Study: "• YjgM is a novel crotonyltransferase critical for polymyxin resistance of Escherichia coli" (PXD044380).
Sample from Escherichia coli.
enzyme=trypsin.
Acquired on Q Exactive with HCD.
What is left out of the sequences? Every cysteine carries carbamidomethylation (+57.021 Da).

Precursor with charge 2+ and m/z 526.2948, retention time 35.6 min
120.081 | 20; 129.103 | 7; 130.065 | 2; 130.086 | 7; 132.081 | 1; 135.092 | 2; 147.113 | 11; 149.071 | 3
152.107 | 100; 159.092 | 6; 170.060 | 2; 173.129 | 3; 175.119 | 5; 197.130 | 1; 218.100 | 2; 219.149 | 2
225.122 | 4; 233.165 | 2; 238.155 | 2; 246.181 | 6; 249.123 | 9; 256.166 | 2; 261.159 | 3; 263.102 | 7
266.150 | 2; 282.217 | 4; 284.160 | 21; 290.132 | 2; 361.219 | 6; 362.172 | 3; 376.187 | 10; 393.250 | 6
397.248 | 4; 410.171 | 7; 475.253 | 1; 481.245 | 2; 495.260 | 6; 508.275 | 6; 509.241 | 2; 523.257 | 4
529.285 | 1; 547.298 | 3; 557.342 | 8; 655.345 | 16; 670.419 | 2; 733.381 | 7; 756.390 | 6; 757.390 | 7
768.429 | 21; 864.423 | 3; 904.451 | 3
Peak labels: 768.429 (y6); 284.160 (b2); 120.081 (F immonium); 655.345 (y5); 147.113 (y1); 376.187 (int IFD); 410.171 (int FDF); 129.103 (y1-H2O); 130.086 (y1-NH3); 393.250 (y3); 246.181 (y2); 508.275 (y4); 523.257 (int IFDF); 397.248 (b3); 362.172 (int DFV); 509.241 (int FDFV); 256.166 (a2); 266.150 (b2-H2O)
ID: SK[+68.0262]IFDFVK (high, 90%)
Molecular formula: C52H78N10O13 | Intensity explained: 42% | From protein: Fructose-bisphosphate aldolase class 2 (fbaA, P0AB72) | Protein positions: 2-9 | Taxon: Escherichia coli | Precursor neutral mass: 1050.575 Da | Order taken from the database: S1-K2